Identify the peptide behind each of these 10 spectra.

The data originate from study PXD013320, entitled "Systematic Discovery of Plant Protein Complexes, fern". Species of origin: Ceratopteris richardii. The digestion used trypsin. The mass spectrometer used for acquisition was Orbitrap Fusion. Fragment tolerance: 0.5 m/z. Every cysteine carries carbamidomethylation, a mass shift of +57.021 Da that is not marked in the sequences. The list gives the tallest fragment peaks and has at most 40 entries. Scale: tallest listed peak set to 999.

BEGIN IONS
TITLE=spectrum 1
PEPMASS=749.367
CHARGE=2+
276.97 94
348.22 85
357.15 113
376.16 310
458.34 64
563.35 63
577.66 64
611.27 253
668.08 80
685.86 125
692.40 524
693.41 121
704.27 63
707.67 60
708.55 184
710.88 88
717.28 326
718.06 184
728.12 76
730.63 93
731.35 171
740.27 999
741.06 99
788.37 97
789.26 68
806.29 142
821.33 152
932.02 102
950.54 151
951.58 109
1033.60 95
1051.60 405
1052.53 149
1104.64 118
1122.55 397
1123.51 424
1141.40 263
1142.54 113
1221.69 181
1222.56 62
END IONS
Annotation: {"357.15": "y3", "458.34": "y4", "692.40": "y6", "821.33": "y7", "950.54": "y8", "1051.60": "y9", "1122.55": "y10", "1221.69": "y11", "611.27": "y11++", "276.97": "b2", "376.16": "b3", "806.29": "b7", "1141.40": "b10", "1033.60": "y9-H2O", "1104.64": "y10-H2O", "788.37": "b7-H2O", "1123.51": "b10-H2O", "348.22": "a3", "740.27": "prec-H2O++", "693.41": "y6 iso1", "951.58": "y8 iso1", "1052.53": "y9 iso1", "1142.54": "b10 iso1", "1222.56": "y11 iso1"}
Leading candidate: M(+15.99)EVATEEPHTPIK
Est. probability: 0.99
Modified residues: oxidation on M1; Molecular formula: C64H104N16O23S; Matched intensity: 75%; Observed mass: 1496.719 Da

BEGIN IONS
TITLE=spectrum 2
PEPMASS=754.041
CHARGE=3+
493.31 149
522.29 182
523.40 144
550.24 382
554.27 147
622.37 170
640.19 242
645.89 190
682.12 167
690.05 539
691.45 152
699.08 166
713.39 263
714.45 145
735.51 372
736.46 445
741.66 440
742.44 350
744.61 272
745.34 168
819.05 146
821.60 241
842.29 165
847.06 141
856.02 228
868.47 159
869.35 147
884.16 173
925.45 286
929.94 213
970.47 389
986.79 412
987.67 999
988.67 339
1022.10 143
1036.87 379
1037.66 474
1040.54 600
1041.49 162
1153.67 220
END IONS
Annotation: {"493.31": "y5", "550.24": "y6", "713.39": "y7", "842.29": "y8", "970.47": "y10", "741.66": "y15++", "884.16": "y18++", "645.89": "b12++", "682.12": "y14-H2O++", "714.45": "y7 iso1"}
Leading candidate: YKDSGLDTIILAGAEYGSGSSR
Est. probability: 0.90
Modified residues: none; Molecular formula: C97H154N26O36; Matched intensity: 22%; Observed mass: 2259.101 Da

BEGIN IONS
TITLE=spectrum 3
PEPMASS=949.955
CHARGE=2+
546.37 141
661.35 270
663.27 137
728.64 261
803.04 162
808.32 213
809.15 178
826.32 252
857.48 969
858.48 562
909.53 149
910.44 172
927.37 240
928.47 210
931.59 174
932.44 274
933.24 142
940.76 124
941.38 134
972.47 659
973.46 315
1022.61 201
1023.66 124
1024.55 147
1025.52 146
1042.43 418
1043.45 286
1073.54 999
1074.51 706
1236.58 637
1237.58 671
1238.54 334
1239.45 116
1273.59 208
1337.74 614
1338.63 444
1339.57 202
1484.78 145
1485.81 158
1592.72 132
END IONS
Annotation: {"546.37": "y6", "661.35": "y7", "857.48": "y9", "972.47": "y10", "1073.54": "y11", "1236.58": "y12", "1337.74": "y13", "1484.78": "y14", "663.27": "b6", "826.32": "b7", "927.37": "b8", "1042.43": "b9", "808.32": "b7-H2O", "909.53": "b8-H2O", "1592.72": "b15-H2O", "940.76": "prec-H2O++", "858.48": "y9 iso1", "973.46": "y10 iso1", "1043.45": "b9 iso1", "1074.51": "y11 iso1", "1338.63": "y13 iso1", "1485.81": "y14 iso1"}
Leading candidate: LADDFTYTDPVDGSIAAK
Est. probability: 0.90
Modified residues: none; Molecular formula: C84H127N19O31; Matched intensity: 69%; Observed mass: 1897.895 Da

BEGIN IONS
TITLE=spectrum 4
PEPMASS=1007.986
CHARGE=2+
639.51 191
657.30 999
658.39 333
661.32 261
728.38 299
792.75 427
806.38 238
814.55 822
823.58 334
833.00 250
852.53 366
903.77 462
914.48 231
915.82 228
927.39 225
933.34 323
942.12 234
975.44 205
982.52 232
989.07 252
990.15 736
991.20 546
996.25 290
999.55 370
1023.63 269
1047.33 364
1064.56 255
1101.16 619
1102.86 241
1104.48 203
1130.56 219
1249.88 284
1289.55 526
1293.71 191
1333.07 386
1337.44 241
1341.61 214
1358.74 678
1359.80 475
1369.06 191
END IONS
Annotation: {"657.30": "y7", "728.38": "y8", "914.48": "y9", "1130.56": "y11", "1293.71": "y12", "915.82": "y17++", "1358.74": "b12", "982.52": "b9-H2O", "658.39": "y7 iso1", "1359.80": "b12 iso1"}
Leading candidate: ALYFGGLYDTWAPGGGDVR
Est. probability: 0.90
Modified residues: none; Molecular formula: C94H131N23O27; Matched intensity: 27%; Observed mass: 2013.957 Da

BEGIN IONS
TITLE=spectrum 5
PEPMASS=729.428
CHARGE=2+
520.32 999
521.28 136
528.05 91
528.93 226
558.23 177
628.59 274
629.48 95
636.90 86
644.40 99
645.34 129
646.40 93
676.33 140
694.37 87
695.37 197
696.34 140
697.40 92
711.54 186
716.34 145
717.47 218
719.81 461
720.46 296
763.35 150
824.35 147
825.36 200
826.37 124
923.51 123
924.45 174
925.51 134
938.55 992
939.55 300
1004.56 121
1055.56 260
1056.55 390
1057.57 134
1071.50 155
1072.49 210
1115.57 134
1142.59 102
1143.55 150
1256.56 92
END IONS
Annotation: {"520.32": "y4", "676.33": "y6", "763.35": "y7", "1004.56": "y9", "695.37": "b7", "938.55": "b10", "720.46": "prec-H2O++", "521.28": "y4 iso1", "939.55": "b10 iso1"}
Leading candidate: VIAAVIQSGVPFTR
Est. probability: 0.90
Modified residues: none; Molecular formula: C67H112N18O18; Matched intensity: 39%; Observed mass: 1456.841 Da

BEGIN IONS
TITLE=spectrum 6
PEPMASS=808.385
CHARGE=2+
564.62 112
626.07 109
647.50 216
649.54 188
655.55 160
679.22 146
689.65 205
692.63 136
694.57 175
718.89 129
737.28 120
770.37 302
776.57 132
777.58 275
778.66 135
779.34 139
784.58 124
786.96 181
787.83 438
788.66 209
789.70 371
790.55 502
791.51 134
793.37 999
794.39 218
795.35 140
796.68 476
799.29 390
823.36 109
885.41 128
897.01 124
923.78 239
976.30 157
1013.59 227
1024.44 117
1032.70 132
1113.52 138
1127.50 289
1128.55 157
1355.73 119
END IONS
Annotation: {"793.37": "y6", "1013.59": "y8", "1127.50": "y9", "1355.73": "y11", "823.36": "b7", "679.22": "y5-NH3", "799.29": "prec-H2O++", "794.39": "y6 iso1", "1128.55": "y9 iso1"}
Leading candidate: M(+15.99)IDINGYPCFLTR
Est. probability: 0.90
Modified residues: oxidation on M1; Molecular formula: C71H110N18O21S2; Matched intensity: 30%; Observed mass: 1614.755 Da

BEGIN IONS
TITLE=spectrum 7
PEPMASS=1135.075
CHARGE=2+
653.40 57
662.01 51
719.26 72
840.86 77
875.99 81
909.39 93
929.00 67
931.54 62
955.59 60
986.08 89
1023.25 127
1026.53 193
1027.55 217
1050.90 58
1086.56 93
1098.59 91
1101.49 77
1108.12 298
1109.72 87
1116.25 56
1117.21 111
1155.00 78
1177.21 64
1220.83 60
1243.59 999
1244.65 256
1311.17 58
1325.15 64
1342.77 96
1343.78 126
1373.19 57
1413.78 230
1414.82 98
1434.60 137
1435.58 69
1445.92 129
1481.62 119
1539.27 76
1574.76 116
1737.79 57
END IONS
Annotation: {"931.54": "y9", "1243.59": "y12", "1342.77": "y13", "1413.78": "y14", "929.00": "y19++", "1026.53": "b11", "1737.79": "b18", "909.39": "b10-H2O", "1244.65": "y12 iso1", "1414.82": "y14 iso1"}
Leading candidate: ALDIGEDAAAVPSQGQTINVGSR
Est. probability: 0.90
Modified residues: none; Molecular formula: C94H157N29O36; Matched intensity: 43%; Observed mass: 2268.135 Da

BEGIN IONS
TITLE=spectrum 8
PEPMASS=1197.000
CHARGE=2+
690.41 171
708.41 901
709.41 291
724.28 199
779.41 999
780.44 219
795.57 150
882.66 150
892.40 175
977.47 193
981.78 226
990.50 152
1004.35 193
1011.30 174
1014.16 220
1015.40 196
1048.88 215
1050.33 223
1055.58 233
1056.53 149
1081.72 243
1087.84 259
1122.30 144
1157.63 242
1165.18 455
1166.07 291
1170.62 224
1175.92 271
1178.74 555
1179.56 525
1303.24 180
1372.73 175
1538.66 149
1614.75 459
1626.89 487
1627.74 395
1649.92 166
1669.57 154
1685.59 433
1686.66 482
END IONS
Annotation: {"708.41": "y6", "779.41": "y7", "892.40": "y8", "1055.58": "y9", "1614.75": "b13", "1685.59": "b14", "690.41": "y6-H2O", "1372.73": "y12-H2O", "709.41": "y6 iso1", "780.44": "y7 iso1", "1056.53": "y9 iso1", "1686.66": "b14 iso1"}
Leading candidate: FFGM(+15.99)DNQM(+15.99)GDYYIAPAFMDK
Est. probability: 0.90
Modified residues: oxidation on M4 and oxidation on M8; Molecular formula: C108H149N23O33S3; Matched intensity: 40%; Observed mass: 2391.985 Da

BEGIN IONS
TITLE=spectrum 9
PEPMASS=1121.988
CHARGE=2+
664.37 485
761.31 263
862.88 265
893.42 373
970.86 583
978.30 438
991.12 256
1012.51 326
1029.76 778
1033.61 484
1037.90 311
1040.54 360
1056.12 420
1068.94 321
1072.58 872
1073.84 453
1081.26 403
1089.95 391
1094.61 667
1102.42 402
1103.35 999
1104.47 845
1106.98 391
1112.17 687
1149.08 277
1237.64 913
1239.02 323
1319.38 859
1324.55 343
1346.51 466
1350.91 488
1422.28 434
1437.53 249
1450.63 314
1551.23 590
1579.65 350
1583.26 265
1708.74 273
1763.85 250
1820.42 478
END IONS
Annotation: {"1237.64": "y11", "1350.91": "y12", "1708.74": "y15", "1029.76": "y18++", "893.42": "b8", "1450.63": "b13", "761.31": "b7-NH3", "664.37": "b6 or y6", "1579.65": "b14 or y14"}
Leading candidate: ANSM(+15.99)DENDLLSEDEPTFTAK
Est. probability: 0.90
Modified residues: oxidation on M4; Molecular formula: C92H143N23O40S; Matched intensity: 23%; Observed mass: 2241.961 Da

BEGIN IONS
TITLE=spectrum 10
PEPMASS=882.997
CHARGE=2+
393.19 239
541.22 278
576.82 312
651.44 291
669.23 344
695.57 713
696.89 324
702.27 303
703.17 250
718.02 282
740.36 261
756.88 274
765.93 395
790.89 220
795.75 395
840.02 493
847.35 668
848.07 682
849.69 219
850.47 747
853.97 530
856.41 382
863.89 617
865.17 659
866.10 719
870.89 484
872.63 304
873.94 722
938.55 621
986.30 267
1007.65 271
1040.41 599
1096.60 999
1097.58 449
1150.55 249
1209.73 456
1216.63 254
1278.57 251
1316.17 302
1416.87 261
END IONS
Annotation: {"541.22": "y5", "938.55": "y9", "1096.60": "y11", "1209.73": "y12", "790.89": "y17++", "669.23": "b8", "1278.57": "y13-H2O", "651.44": "b8-H2O", "1416.87": "b16-H2O", "873.94": "prec-H2O++", "1097.58": "y11 iso1"}
Leading candidate: IAGLGGSIGTPNGEPLIAK
Est. probability: 0.90
Modified residues: none; Molecular formula: C78H133N21O25; Matched intensity: 29%; Observed mass: 1763.979 Da